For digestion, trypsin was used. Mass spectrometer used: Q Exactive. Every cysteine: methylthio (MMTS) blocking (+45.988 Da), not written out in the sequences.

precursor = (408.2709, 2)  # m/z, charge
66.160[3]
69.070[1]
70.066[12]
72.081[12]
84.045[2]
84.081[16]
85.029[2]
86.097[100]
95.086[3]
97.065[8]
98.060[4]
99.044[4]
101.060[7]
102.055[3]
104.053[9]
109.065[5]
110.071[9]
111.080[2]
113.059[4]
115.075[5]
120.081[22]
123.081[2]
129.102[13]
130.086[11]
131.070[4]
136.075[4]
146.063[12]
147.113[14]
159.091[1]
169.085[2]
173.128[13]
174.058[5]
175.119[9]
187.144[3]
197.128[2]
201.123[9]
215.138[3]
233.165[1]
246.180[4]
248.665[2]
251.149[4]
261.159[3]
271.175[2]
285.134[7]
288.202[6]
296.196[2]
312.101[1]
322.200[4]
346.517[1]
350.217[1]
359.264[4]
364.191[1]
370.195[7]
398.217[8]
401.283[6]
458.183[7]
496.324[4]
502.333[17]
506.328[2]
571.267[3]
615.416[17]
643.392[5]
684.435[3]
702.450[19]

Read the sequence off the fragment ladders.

A neutral mass of 814.527 Da follows from the precursor at m/z 408.2709 with charge 2+.

Start at 19.018 (water plus a proton) and follow the y series from the C-terminus:
y1 175.119: +156.101 = R
y2 288.202: +113.083 = L/I
y3 401.283: +113.081 = L/I
y4 502.333: +101.050 = T
y5 615.416: +113.083 = L/I
y6 702.450: +87.034 = S
End of the y ladder to MH+: 113.08 = L/I

The peptide LSLTLIR is the match, with a theoretical mass of 814.528 Da. Note that the steps do not separate L from I.

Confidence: 99%
Explained peaks: 86.097 immonium L/I | 173.128 a2 | 175.119 y1 | 187.144 internal-LT-CO | 197.128 internal-LT-H2O | 201.123 b2 | 215.138 internal-LT | 271.175 y2-NH3 | 288.202 y2 | 296.196 b3-H2O | 401.283 y3 | 502.333 y4 | 615.416 y5 | 684.435 y6-H2O | 702.450 y6